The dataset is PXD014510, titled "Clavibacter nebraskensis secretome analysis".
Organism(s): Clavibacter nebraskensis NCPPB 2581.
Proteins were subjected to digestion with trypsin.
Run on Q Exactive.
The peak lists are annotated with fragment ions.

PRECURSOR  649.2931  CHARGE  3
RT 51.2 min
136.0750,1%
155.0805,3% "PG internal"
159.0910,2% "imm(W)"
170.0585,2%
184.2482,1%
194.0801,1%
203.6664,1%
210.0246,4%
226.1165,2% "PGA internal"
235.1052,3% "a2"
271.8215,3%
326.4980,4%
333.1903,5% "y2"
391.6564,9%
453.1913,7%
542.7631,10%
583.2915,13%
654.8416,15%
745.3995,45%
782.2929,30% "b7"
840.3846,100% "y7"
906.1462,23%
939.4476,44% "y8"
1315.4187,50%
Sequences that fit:
1) FDGSDLM(ox)PGAVGTDSFWK | 0.60
2) another sequence or form | 0.40
Precursor neutral mass: 1944.857 Da